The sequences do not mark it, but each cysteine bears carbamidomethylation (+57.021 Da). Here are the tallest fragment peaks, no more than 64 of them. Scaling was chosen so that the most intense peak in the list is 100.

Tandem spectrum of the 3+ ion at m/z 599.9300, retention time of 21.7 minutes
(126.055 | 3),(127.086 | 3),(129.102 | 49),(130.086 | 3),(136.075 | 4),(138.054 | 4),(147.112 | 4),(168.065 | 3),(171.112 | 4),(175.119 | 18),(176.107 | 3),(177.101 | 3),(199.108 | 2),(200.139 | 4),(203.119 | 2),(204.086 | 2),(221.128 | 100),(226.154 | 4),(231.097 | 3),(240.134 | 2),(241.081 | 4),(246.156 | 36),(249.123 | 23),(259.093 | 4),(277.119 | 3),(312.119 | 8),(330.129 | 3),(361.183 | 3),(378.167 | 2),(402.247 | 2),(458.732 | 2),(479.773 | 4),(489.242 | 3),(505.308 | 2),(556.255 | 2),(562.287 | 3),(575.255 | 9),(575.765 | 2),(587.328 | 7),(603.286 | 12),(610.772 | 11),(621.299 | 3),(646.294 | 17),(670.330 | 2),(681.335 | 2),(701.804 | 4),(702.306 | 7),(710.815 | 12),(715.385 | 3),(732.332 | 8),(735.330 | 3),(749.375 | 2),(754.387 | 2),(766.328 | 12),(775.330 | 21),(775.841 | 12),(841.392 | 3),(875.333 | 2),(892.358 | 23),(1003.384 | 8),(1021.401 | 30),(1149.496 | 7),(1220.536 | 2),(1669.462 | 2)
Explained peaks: {"a2": 221.128, "y2": 246.156, "y8": 1021.401, "b2": 249.123, "y7": 892.358, "y13++": 775.330, "y1": 175.119, "y11++": 646.294, "y13-H2O++": 766.328, "y5": 603.286, "y12++": 710.815, "y10++": 610.772, "y9++": 575.255, "y8-H2O": 1003.384, "y6": 732.332, "int(EEA-H2O)": 312.119, "y12-NH3++": 702.306, "y9": 1149.496, "int(EE-H2O)": 241.081, "int(AK)": 200.139, "int(EE)": 259.093, "y12-H2O++": 701.804, "int(EEA)": 330.129, "y4": 489.242, "y3": 361.183, "int(FE)": 277.119, "int(EE-CO)": 231.097, "y10": 1220.536, "y7-NH3": 875.333, "b3": 378.167}
Possible peptides:
1. TFEEAAKECENQDAR - firm
Modified residues: only the fixed ones; Molecular formula: C72H112N22O30S; Theoretical neutral mass: 1796.7635 Da; Taxon: Homo sapiens; Observed mass: 1796.768 Da; Residues whose order the peaks leave open: T1-F2

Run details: Source organism: Homo sapiens. Recorded for this sample: material: saphenous vein tissue; clinical group: normal saphenous vein; extract: 4 M guanidine hydrochloride extract. Tandem mass spectra were obtained by HCD.